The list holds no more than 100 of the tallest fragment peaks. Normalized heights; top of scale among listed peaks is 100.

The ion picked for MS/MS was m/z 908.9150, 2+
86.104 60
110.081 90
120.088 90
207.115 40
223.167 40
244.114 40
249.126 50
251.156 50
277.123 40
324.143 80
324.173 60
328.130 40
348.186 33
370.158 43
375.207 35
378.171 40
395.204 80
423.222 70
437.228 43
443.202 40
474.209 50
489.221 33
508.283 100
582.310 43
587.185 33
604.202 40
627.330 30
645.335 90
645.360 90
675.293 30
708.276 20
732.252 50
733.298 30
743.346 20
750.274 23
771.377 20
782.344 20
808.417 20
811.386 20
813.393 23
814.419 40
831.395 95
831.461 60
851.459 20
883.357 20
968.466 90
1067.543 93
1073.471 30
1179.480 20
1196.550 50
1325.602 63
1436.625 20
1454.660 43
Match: QSFEEEVHWHIYGR (confidence 99%)
Modifications: none
Precursor mass error: -9.6 ppm
Bonds covered: 9 of 13
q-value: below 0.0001
Residues the ladder does not order: Q1-F3, Y12-R14
Peaks accounted for:
y3-NH3	378.171
y3	395.204
internal WHI	437.228
b4-H2O	474.209
y4	508.283
b5-NH3	604.202
y5	645.335
b6-H2O	732.252
b6	750.274
y6-NH3	814.419
y6	831.395
y7	968.466
y8	1067.543
y9	1196.550
y10	1325.602
y11-H2O	1436.625
y11	1454.660

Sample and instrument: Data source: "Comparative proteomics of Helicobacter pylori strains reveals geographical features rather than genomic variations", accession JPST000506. The sample: organism: Helicobacter pylori. The protease here was trypsin.